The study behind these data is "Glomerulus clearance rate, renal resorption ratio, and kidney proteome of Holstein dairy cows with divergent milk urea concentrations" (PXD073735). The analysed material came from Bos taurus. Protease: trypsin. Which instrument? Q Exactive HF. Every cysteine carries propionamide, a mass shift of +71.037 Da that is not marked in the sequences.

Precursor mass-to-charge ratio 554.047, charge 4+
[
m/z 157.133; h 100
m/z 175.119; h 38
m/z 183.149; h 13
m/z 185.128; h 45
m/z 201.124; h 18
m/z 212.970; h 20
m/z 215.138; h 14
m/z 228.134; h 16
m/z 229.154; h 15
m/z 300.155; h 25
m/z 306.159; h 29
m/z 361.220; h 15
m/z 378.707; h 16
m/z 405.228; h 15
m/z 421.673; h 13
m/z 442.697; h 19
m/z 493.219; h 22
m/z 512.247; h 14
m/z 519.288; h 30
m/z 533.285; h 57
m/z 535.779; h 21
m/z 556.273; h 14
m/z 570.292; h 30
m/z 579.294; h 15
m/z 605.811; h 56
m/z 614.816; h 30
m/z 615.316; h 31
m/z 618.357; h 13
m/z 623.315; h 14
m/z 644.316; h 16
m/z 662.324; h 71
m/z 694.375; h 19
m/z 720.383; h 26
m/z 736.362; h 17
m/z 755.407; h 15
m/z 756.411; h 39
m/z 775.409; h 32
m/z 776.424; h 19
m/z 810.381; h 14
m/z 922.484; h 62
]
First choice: VGPQMHVHLASAPLLEQVMR
Match confidence: 90%
Calculated mass: 2212.1609 Da; Backbone bonds with an ion: 9 of 19; Species: Bos taurus; Precursor neutral mass: 2212.159 Da; Stretches of unproven order: V1-A10, P13-L14
Assigned peaks:
- y1, 175.119
- y2, 306.159
- y3, 405.228
- y4, 533.285
- y5, 662.324
- y6, 775.409
- b10^2, 535.779
- b11^2, 579.294
- b12^2, 614.816
- b15^2, 776.424
- y5-H2O, 644.316
- b11-H2O^2, 570.292
- b12-H2O^2, 605.811
- b12^2 M+1, 615.316